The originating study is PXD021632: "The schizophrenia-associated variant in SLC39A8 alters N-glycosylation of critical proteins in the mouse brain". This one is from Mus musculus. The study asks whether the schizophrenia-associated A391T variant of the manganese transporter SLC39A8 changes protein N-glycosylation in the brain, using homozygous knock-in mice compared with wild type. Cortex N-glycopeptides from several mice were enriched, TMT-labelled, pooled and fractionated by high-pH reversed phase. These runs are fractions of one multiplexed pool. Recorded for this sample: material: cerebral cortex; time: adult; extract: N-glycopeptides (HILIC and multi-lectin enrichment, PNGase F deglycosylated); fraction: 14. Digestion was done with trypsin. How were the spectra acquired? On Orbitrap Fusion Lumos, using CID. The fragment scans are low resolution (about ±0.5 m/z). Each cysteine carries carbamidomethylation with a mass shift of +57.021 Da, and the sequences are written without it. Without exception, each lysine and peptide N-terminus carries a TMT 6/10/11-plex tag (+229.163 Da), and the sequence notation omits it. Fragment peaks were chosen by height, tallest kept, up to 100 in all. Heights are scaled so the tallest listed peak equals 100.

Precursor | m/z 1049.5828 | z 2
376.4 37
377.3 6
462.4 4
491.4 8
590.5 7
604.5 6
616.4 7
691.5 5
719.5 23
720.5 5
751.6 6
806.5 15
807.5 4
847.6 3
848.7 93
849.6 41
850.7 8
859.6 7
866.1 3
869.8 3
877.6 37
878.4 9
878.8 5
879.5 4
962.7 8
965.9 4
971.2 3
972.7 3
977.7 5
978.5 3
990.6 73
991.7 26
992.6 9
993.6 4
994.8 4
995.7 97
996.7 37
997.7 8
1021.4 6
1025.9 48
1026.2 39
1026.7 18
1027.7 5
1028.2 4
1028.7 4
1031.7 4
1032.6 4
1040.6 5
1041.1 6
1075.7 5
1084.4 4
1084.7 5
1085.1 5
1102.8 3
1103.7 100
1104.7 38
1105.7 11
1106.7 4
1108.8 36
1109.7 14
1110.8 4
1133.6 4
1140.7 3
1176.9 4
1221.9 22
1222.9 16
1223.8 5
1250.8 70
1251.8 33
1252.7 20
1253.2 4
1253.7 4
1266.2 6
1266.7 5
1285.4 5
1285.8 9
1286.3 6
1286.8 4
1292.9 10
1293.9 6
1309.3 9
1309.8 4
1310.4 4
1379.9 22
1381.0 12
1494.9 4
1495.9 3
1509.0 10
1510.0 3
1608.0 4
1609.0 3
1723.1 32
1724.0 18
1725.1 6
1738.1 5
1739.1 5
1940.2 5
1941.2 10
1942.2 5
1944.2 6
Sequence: MTQESALIFPFLN[Deamidated]K (99%)
Modified residues: deamidation on N13; Molecular formula: C92[13C]8H158N18[15N]2O26S; Share of listed intensity explained: 73%; Source protein: Cell adhesion molecule 3 (Cadm3, Q99N28); Species: Mus musculus; Observed mass: 2097.151 Da
What each peak is: 1103.7 (b8); 995.7 (y6); 848.7 (y5); 990.6 (b7); 1250.8 (b9); 849.6 (y5 13C); 1104.7 (b8 13C); 877.6 (b6); 996.7 (y6 13C); 376.4 (y1); 1108.8 (y7); 1251.8 (b9 13C); 1723.1 (b13); 991.7 (b7 13C); 719.5 (b4); 1221.9 (y8); 1379.9 (y10); 1724.0 (b13 13C); 1222.9 (y8 13C); 806.5 (b5); 1109.7 (y7 13C); 1381.0 (y10 13C); 1292.9 (y9); 1509.0 (y11); 878.4 (b6 13C); 491.4 (y2); 962.7 (a7); 859.6 (b6-H2O); 590.5 (b3); 1293.9 (y9 13C); 751.6 (y4); 604.5 (y3); 377.3 (y1 13C); 1738.1 (y13); 977.7 (y6-H2O); 691.5 (a4); 720.5 (b4 13C); 1739.1 (y13 13C); 1494.9 (b11); 462.4 (b2); 807.5 (b5 13C); 1608.0 (b12); 972.7 (b7-H2O); 1609.0 (b12 13C); 1510.0 (y11 13C); 1495.9 (b11 13C); 869.8 (y13^2)